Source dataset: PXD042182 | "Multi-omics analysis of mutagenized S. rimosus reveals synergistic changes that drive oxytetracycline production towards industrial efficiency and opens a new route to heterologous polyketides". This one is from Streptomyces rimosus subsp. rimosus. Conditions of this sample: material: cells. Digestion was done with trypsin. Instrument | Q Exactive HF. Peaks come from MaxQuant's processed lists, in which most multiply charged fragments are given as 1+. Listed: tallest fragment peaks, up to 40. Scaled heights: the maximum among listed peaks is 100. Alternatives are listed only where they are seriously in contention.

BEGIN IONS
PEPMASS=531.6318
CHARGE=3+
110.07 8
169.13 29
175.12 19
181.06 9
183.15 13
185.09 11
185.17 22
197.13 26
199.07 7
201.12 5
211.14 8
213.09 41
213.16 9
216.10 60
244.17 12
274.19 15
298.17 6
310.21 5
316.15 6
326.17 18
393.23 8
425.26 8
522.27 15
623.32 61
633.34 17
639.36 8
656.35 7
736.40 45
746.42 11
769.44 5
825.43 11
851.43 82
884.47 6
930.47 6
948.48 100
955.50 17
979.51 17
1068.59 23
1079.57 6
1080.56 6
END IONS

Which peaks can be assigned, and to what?
216.10 is b2, 1068.59 is y9, 955.50 is y8, 244.17 is y2, 110.07 is immonium H, 656.35 is y5, 199.07 is b2-NH3, 884.47 is y7, 769.44 is y6

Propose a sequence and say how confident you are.
SQIPVIADIHFQPK (0.99)

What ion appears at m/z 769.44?
Assignment for m/z 769.44: y6, i.e. the last 6 residues (IHFQPK), charge 1+.

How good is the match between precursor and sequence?
Error in ppm: +0.8 (calculated m/z 531.6314).